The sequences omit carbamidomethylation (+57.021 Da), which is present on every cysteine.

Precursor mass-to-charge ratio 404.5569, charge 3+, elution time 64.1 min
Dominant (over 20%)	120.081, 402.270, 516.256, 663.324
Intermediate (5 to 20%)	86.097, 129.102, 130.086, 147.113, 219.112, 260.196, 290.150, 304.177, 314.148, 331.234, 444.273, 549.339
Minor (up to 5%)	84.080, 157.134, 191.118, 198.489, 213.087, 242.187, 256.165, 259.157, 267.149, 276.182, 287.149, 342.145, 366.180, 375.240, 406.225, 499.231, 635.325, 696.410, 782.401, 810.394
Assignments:
- 147.11: y1
- 260.20: y2
- 331.23: y3
- 402.27: y4
- 549.34: y5
- 696.41: y6
- 406.23: y7^2+
- 304.18: b2
- 516.26: b4
- 663.32: b5
- 810.39: b6
- 129.10: y1-18
- 130.09: y1-17
- 242.19: y2-18
- 287.15: b2-17
- 499.23: b4-17
- 276.18: a2
- 782.40: a6
- 191.12: internal-FA-28
- 213.09: internal-PD
- 219.11: internal-FA
- 256.17: internal-AAI
- 290.15: internal-FAA
- 366.18: internal-FFA
- 84.08: imm(K-17)
- 86.10: imm(L/I)
- 120.08: imm(F)
Peptide call: RFPDFFAAIK
Conf.: confident
Modifications: none; Elemental formula: C60H86N14O13; Monoisotopic mass: 1210.6499 Da; Precursor mass error: -0.8 ppm; Backbone bonds with an ion: 8 of 9; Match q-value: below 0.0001; Species: Sordaria macrospora; Measured neutral mass: 1210.649 Da; Order not shown by the fragments: R1-F2

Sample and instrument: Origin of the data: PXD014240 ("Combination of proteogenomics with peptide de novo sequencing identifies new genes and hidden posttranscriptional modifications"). Species sampled: Sordaria macrospora. Experimental condition: strain: R19027 (wild type); genotype: wild type; genome: PRJNA391581; material: mycelium; time: 7 days; medium: BMM liquid medium; method: trypsin digestion, pH 8. Protein digestion was performed with trypsin.